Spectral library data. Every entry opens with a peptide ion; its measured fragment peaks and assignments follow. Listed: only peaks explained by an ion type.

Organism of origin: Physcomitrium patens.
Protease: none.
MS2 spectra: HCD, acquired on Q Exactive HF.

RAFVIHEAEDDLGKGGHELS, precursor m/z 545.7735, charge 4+
642.305 (100) <b11^2+>
611.640 (96) <b17^3+>
654.654 (83) <b18^3+>
587.367 (59) <b5>
427.238 (46) <b7^2+>
362.716 (36) <b6^2+>
584.791 (25) <b10^2+>
462.756 (22) <b8^2+>
527.278 (21) <b9^2+>
474.282 (21) <b4>
449.243 (18) <y9^2+>
541.522 (18) <parent-NH3^4+>
784.396 (16) <y8>
541.271 (15) <parent-H2O^4+>
219.134 (15) <y2>
727.362 (14) <parent^3+>
724.426 (13) <b6>
559.372 (12) <a5>
599.278 (12) <y6>
Conf.: confident, 99%

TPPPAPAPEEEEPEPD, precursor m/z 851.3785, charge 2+
231.098 (100) <y2>
1471.659 (41) <b14>
1245.564 (35) <b12>
457.194 (11) <y4>
227.103 (8) <int(PE)>
1116.521 (7) <b11>
632.341 (6) <b7>
1227.553 (5) <b12-H2O>
1453.648 (5) <b14-H2O>
464.251 (3) <b5>
439.183 (3) <y4-H2O>
199.108 (3) <b2>
987.483 (3) <b10>
858.437 (3) <b9>
1443.666 (3) <a14>
1217.568 (3) <a12>
614.231 (3) <int(PEEEE)>
434.240 (2) <int(PPAPA)>
Conf.: confident, 99%

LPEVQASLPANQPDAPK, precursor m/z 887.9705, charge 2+
937.474 (100) <y9>
1208.628 (38) <y12>
1137.590 (37) <y11>
527.283 (26) <y5>
1336.686 (24) <y13>
340.187 (24) <b3>
1050.559 (18) <y10>
244.166 (17) <y2>
326.171 (17) <int(PEV)>
567.314 (16) <b5>
439.255 (15) <b4>
638.352 (14) <b6>
838.467 (14) <b8>
454.230 (12) <int(PEVQ)>
411.260 (12) <a4>
820.458 (12) <b8-H2O>
227.103 (11) <int(PE)>
707.373 (11) <b7-H2O>
725.384 (10) <b7>
525.268 (10) <int(PEVQA)>
831.429 (10) <y16^2+>
1319.662 (10) <y13-NH3>
1435.755 (9) <y14>
211.144 (9) <b2>
315.203 (7) <y3>
879.464 (6) <parent-NH3^2+>
1564.800 (6) <y15>
183.149 (6) <a2>
810.472 (5) <a8>
1248.658 (4) <b12>
610.357 (4) <a6>
623.279 (4) <int(PANQPD)>
920.454 (4) <y9-NH3>
411.199 (4) <int(PANQ)>
539.320 (3) <a5>
612.300 (3) <int(PEVQAS)>
769.385 (3) <y7>
Conf.: confident, 99%